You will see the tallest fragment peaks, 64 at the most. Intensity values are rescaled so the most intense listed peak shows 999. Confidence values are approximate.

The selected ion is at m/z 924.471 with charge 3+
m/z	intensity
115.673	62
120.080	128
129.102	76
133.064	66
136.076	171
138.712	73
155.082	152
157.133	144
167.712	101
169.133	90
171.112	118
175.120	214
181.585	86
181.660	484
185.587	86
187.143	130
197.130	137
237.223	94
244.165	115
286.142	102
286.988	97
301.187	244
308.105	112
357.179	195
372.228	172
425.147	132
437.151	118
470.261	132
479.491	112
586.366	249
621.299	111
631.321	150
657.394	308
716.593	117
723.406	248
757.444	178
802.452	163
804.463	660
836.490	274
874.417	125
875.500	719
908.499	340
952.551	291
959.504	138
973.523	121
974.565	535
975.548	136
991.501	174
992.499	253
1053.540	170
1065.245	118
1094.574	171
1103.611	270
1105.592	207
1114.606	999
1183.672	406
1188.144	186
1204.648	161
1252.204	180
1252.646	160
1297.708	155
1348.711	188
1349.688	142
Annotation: 244.165 -> y2, 301.187 -> y3, 372.228 -> y4, 657.394 -> y7, 804.463 -> y8, 875.500 -> y9, 974.565 -> y10, 1103.611 -> y11, 1204.648 -> y12, 1348.711 -> y14, 357.179 -> b4, 470.261 -> b5, 723.406 -> b8, 836.490 -> b9, 129.102 -> y1-H2O, 157.133 -> a2, 286.142 -> int(LGD), 425.147 -> int(YNM[Oxidation]), 120.080 -> immonium F, 136.076 -> immonium Y
First choice: ALGDLGPVIYNM[Oxidation]YGSTEVAFATIAGPK
Conf.: secure, 99%
Next best: -
Modifications: oxidation on M12
Molecular formula: C126H195N29O39S
Calculated mass: 2770.3888 Da
Cleavages seen: 14 of 26
Order not fixed by the main ion series: A1-D4, G6-V8, Y10-Y13, G14-S15, A21-I23, P26-K27

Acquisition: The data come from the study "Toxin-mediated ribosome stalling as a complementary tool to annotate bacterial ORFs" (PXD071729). Organism of origin: Mycobacterium tuberculosis H37Rv. Protease used: trypsin. Spectrometer: Orbitrap Eclipse.